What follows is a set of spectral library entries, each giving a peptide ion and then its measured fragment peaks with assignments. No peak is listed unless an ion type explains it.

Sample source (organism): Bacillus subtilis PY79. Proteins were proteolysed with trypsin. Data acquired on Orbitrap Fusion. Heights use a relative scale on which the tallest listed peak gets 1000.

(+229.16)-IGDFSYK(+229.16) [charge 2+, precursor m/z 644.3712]
136.076 | 37 <imm(Y)>
230.171 | 566 <tag ion>
315.260 | 152 <a1>
343.255 | 101 <b1>
376.277 | 177 <y1>
400.277 | 49 <b2>
515.304 | 403 <b3>
539.341 | 97 <y2>
626.373 | 119 <y3>
634.378 | 49 <a4>
662.373 | 58 <b4>
721.409 | 39 <a5>
749.406 | 97 <b5>
773.442 | 313 <y4>
884.476 | 69 <a6>
888.468 | 34 <y5>
912.469 | 73 <b6>
945.490 | 298 <y6>
1287.739 | 1000 <precursor>
Confidence in the match: confident

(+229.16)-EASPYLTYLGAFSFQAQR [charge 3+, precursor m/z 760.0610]
120.081 | 291 <imm(F)>
136.076 | 696 <imm(Y)>
175.119 | 179 <y1>
230.171 | 653 <tag ion>
430.251 | 98 <b2>
499.272 | 144 <b3-H2O>
517.284 | 460 <b3>
649.341 | 170 <y5>
736.376 | 271 <y6>
749.408 | 116 <a5>
777.400 | 1000 <b5>
883.444 | 283 <y7>
890.484 | 237 <b6>
954.481 | 260 <y8>
973.525 | 901 <b7-H2O>
991.532 | 388 <b7>
1011.504 | 898 <y9>
1124.590 | 303 <y10>
Confidence in the match: confident

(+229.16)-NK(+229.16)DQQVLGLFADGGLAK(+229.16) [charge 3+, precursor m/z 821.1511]
120.081 | 76 <imm(F)>
230.170 | 200 <tag ion>
376.277 | 183 <y1>
447.314 | 185 <y2>
560.398 | 45 <y3>
617.420 | 58 <y4>
674.442 | 295 <y5>
789.468 | 147 <y6>
816.502 | 453 <b3>
860.507 | 157 <y7>
944.559 | 243 <b4>
1007.576 | 107 <y8>
1044.623 | 485 <a5>
1072.619 | 1000 <b5>
1120.660 | 28 <y9>
1143.684 | 300 <a6>
1154.662 | 32 <b6-NH3>
1171.687 | 547 <b6>
1177.680 | 75 <y10>
1256.774 | 31 <a7>
1284.775 | 264 <b7>
1324.770 | 35 <b8-NH3>
1341.788 | 511 <b8>
1426.877 | 97 <a9>
1454.878 | 94 <b9>
Confidence in the match: confident